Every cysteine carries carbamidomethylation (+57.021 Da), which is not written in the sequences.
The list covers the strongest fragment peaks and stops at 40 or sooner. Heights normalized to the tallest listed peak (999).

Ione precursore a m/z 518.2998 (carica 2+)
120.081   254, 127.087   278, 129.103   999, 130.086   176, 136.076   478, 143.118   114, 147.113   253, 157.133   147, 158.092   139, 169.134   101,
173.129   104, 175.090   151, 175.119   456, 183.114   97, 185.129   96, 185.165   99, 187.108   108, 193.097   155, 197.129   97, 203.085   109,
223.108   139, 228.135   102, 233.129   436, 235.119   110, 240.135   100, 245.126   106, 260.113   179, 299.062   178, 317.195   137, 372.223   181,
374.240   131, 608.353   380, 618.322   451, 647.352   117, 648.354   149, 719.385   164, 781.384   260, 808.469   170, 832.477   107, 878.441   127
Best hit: GAVSLPHGLGK
Probability correct: 99%
Could also be: none in contention
Modified residues: none; Molecular formula: C46H78N14O13; Intensity explained: 32%; Bond coverage: 6 of 10; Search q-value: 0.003; Precursor neutral mass: 1034.585 Da
Assigned peaks:
147.113: y1
374.240: y4
608.353: y6
808.469: y8
228.135: b3
719.385: b8
832.477: b9
129.103: y1-H2O
130.086: y1-NH3
187.108: y2-NH3

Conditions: Protease for the digest: trypsin. The instrument was Q Exactive, and the fragmentation method was HCD.